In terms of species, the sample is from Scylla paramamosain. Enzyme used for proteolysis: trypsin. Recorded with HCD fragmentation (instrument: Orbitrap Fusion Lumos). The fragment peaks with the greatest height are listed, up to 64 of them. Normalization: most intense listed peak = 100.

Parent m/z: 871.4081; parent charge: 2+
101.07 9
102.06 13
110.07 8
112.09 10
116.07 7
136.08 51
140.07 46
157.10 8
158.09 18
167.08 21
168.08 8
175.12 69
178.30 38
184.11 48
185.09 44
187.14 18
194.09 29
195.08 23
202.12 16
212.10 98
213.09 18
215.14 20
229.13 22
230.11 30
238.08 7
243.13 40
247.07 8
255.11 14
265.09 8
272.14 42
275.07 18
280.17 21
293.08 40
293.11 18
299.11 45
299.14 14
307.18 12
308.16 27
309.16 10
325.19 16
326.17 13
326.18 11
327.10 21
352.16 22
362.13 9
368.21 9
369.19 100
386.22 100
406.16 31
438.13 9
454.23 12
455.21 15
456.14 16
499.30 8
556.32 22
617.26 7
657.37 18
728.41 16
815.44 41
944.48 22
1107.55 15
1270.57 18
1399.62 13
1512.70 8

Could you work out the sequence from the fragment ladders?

The neutral mass of the precursor (m/z 871.4081, 2+) is 1740.802 Da.

y ions in order from the C-terminus, measured from water plus a proton (19.018):
y1 175.12: +156.10 = R
y3 386.22: +211.10 = a mass that would fit N + P
y4 499.30: +113.08 = L/I
y5 556.32: +57.02 = G
y6 657.37: +101.05 = T
y7 728.41: +71.04 = A
y8 815.44: +87.03 = S
y9 944.48: +129.04 = E
y10 1107.55: +163.07 = Y
y11 1270.57: +163.02 = M(+31.99)
y12 1399.62: +129.05 = E
y13 1512.70: +113.08 = L/I
Beyond the last y ion, up to the whole peptide (MH+): 229.11 = a mass that would fit Q + T

These steps get as far as [gap 229.11]LEM(diox)YESATGL[gap 211.10]R, leaving the gaps open. L = Leu or Ile.

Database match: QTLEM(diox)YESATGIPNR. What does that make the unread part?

Gap 229.11 -> QT (229.106)
Gap 211.10 -> PN (211.096)
Peptide mass: 1740.799 Da (calculated).

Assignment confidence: 0.90
Peaks accounted for: 175.12 y1+ | 386.22 y3+ | 499.30 y4+ | 556.32 y5+ | 657.37 y6+ | 728.41 y7+ | 815.44 y8+ | 944.48 y9+ | 1107.55 y10+ | 1270.57 y11+ | 1399.62 y12+ | 1512.70 y13+ | 230.11 b2+ | 158.09 y1-NH3+ | 272.14 y2-NH3+ | 368.21 y3-H2O+ | 369.19 y3-NH3+ | 212.10 b2-H2O+ | 213.09 b2-NH3+ | 325.19 b3-H2O+ | 326.17 b3-NH3+ | 454.23 b4-H2O+ | 455.21 b4-NH3+ | 617.26 b5-H2O+ | 101.07 a1+ | 202.12 a2+ | 187.14 internal-TL-CO | 215.14 internal-TL | 243.13 internal-LE | 265.09 internal-EM(diox)-CO | 275.07 internal-EM(diox)-H2O | 293.08 internal-EM(diox) | 293.11 internal-YE | 299.11 internal-M(diox)Y-CO | 327.10 internal-M(diox)Y | 406.16 internal-LEM(diox) | 438.13 internal-EM(diox)Y-H2O | 456.14 internal-EM(diox)Y | 102.06 immonium E | 112.09 immonium R-NH3 | 136.08 immonium Y